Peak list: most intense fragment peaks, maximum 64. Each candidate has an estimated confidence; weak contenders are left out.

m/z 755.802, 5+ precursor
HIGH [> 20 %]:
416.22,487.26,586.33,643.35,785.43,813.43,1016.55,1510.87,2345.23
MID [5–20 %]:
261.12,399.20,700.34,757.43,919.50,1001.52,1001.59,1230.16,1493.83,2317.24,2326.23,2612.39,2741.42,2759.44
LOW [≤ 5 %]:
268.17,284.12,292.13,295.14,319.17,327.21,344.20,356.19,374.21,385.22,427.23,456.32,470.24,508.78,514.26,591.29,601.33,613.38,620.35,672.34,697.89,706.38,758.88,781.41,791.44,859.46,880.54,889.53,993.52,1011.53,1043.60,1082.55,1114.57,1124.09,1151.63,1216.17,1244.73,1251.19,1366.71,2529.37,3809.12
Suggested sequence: IDREWIPTAEGTSLYIRPFVIATEPYLGVAPSGR
Posterior probability: 90%
Modifications: none
Calculated monoisotopic mass: 3773.9781 Da
Explained intensity: 78%
Cleavages seen: 16 of 33
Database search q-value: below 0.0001
Species: Priestia megaterium
Neutral mass: 3773.974 Da
Residues whose order the peaks leave open: I1-R3, P7-T8, E10-R17, P18-V20, I21-A22, T23-E24, Y26-L27, S32-R34
What each peak is:
mz,ion
261.12,internal-PY
268.17,internal-VAP
319.17,y3
344.20,internal-PFV
374.21,internal-PYL
385.22,b3
399.20,y4-NH3
416.22,y4
470.24,y5-NH3
487.26,y5
508.78,y10++
514.26,b4
586.33,y6
601.33,internal-PYLGVA
643.35,y7
672.34,a5
700.34,b5
785.43,a6
813.43,b6
919.50,y9
993.52,b8-H2O
1001.52,b17++
1011.53,b8
1016.55,y10
1082.55,b9
1114.57,b19-H2O++
1151.63,y21-NH3++
2317.24,a20
2345.23,b20
2529.37,b22
2612.39,b23-H2O
2741.42,b24-H2O
2759.44,b24

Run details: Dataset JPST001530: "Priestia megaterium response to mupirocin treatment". Source species: Priestia megaterium NBRC 15308 = ATCC 14581. Sample conditions: strain: NBRC 15308 (ATCC 14581). Enzyme: trypsin. Measured on Q Exactive.